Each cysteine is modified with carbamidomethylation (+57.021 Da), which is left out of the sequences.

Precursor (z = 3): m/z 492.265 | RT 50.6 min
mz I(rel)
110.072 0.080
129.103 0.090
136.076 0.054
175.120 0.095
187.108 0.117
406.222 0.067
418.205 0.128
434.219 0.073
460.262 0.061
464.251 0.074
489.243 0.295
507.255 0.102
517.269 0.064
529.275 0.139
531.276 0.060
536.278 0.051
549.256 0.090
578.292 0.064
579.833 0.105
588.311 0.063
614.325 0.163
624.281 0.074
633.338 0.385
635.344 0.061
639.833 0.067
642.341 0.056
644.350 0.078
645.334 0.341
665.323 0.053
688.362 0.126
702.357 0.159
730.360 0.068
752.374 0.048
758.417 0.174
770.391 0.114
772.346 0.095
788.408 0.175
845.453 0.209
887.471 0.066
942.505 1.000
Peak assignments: 942.51 (y10), 645.33 (y7), 489.24 (y5), 845.45 (y9), 758.42 (y8), 418.21 (y4), 688.36 (y14(2+)), 175.12 (y1), 110.07 (imm. H), 434.22 (int PAQH), 639.83 (y13(2+)), 887.47 (b9), 588.31 (y6), 531.28 (y11-H2O(2+))
Likeliest peptide: VPAQHPSLGVAGGER
Reliability: 99%
Other candidates: none
Formula: C63H103N21O20
Monoisotopic mass: 1473.7688 Da
Share of listed intensity explained: 52%
Cleavages seen: 10 of 14
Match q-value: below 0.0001
Protein's organism: Toxoplasma gondii
Stretches of unproven order: A3-H5, G12-E14

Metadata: Organisms in this study: Homo sapiens and Toxoplasma gondii RH. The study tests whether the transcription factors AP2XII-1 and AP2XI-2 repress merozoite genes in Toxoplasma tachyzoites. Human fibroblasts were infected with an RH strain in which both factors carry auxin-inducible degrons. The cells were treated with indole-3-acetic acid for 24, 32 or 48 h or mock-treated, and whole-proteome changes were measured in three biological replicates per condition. Sample conditions: strain: RH AP2XII-1 mAID / AP2XI-2 mAID; material: infected human foreskin fibroblast cells; genotype: AP2XII-1 and AP2XI-2 conditional double knockdown (auxin-inducible degron); treatment: indole-3-acetic acid (AP2 depletion); time: 48 h; medium: DMEM with 10% fetal bovine serum. Peptides were produced with trypsin as the protease. The spectra were recorded on Q Exactive HF.